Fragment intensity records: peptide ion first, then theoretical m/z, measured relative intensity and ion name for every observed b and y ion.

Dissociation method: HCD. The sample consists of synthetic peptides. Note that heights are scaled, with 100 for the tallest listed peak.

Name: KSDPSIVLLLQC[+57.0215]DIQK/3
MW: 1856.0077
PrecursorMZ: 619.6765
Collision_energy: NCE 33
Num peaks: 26
147.113 15 y1
275.171 16 y2
314.669 2 b6^2
331.161 9 b3
332.160 3 y5^2
364.203 24 b7^2
388.255 16 y3
396.189 7 y6^2
420.745 16 b8^2
452.731 6 y7^2
477.287 5 b9^2
503.282 15 y4
509.273 3 y8^2
515.246 11 b5
628.330 67 b6
663.313 57 y5
727.398 100 b7
791.372 68 y6
840.483 89 b8
904.456 67 y7
953.567 43 b9
1017.540 27 y8
1066.651 5 b10
1130.624 9 y9
1194.709 1 b11
1229.692 1 y10

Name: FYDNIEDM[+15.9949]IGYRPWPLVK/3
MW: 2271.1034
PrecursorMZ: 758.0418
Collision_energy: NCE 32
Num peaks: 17
147.113 100 y1
246.181 19 y2
311.139 16 b2
426.166 11 b3
456.318 20 y4
688.381 12 y11^2
745.895 18 y12^2
810.416 53 y13^2
866.958 14 y14^2
923.980 18 y15^2
981.493 43 y16^2
1058.615 6 y8
1063.025 12 y17^2
1063.506 10 b17^2
1115.636 6 y9
1490.782 8 y12
1619.825 7 y13

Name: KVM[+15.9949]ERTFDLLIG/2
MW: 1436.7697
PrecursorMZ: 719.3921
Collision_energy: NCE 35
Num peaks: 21
189.123 27 y2
228.171 3 b2
302.207 1 y3
375.206 1 b3
381.202 1 b6^2
454.737 4 b7^2
504.249 4 b4
512.250 100 b8^2
568.792 70 b9^2
625.334 28 b10^2
660.350 2 b5
681.876 2 b11^2
761.397 1 b6
908.466 1 b7
934.536 1 y8
1023.493 22 b8
1063.578 1 y9
1136.577 19 b9
1210.614 1 y10
1249.661 13 b10
1309.682 1 y11

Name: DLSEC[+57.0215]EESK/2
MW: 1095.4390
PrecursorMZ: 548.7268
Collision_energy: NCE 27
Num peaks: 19
147.113 2 y1
229.118 27 b2
234.145 5 y2
316.150 5 b3
326.634 1 y5^2
363.187 2 y3
391.155 1 y6^2
434.671 10 y7^2
445.193 1 b4
491.213 2 y8^2
492.230 4 y4
605.224 1 b5
652.261 19 y5
734.266 1 b6
781.303 17 y6
863.309 1 b7
868.335 100 y7
950.341 1 b8
981.419 1 y8

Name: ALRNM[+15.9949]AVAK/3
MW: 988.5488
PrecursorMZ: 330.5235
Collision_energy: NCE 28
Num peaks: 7
147.113 100 y1
218.150 56 y2
317.218 14 y3
388.255 14 y4
455.272 20 b4
459.763 22 y8^2
602.308 16 b5

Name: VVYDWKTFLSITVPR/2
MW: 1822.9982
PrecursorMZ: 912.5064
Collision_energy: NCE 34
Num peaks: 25
175.119 7 y1
199.144 39 b2
272.172 23 y2
362.207 5 b3
371.240 5 y3
472.288 10 y4
477.234 20 b4
581.353 6 y10^2
585.372 8 y5
663.314 5 b5
672.404 30 y6
674.393 8 y11^2
731.906 3 y12^2
785.488 27 y7
791.409 2 b6
813.438 8 y13^2
862.972 3 y14^2
892.456 5 b7
932.556 44 y8
1033.604 100 y9
1152.609 1 b9
1161.699 46 y10
1347.778 20 y11
1462.805 14 y12
1625.869 12 y13

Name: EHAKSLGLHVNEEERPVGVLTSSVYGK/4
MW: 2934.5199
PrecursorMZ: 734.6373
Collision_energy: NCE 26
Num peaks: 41
147.113 21 y1
185.096 2 b5^3
204.134 52 y2
267.109 100 b2
338.146 31 b3
367.198 48 y3
466.241 7 b4
487.264 59 b9^2
536.799 46 b10^2
577.292 10 b15^3
593.820 12 b11^2
640.330 12 y6
642.666 6 b17^3
658.341 10 b12^2
694.696 9 b19^3
700.695 32 y19^3
722.863 12 b13^2
723.378 18 b7
732.390 13 b20^3
741.378 15 y7
746.412 22 y14^2
757.397 9 y21^3
766.073 13 b21^3
787.384 9 b14^2
795.084 16 b22^3
795.092 16 y22^3
810.933 16 y15^2
824.094 40 b23^3
824.103 40 y23^3
836.462 11 b8
854.462 6 y8
866.801 41 y24^3
875.455 18 y16^2
890.480 93 y25^3
930.479 17 b26^3
932.476 81 y17^2
982.010 44 y18^2
1010.552 7 y10
1050.540 9 y19^2
1235.638 5 b23^2
1235.651 5 y23^2

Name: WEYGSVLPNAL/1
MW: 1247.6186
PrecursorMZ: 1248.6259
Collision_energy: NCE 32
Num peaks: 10
203.139 2 y2
316.129 51 b2
317.182 10 y3
414.235 100 y4
479.193 12 b3
527.319 34 y5
536.214 16 b4
623.246 9 b5
722.314 18 b6
835.398 26 b7

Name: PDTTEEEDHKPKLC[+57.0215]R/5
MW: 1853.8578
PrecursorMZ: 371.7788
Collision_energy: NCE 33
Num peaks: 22
175.119 17 y1
213.087 100 b2
224.620 3 y3^2
288.668 5 y4^2
313.517 82 y7^3
314.135 42 b3
335.150 37 y2
337.194 58 y5^2
351.859 15 y8^3
394.873 6 y9^3
401.242 30 y6^2
415.182 15 b4
437.887 7 y10^3
448.234 69 y3
469.771 25 y7^2
469.884 8 b12^3
527.285 13 y8^2
544.225 2 b5
576.329 27 y4
591.806 7 y9^2
673.381 73 y5
801.476 7 y6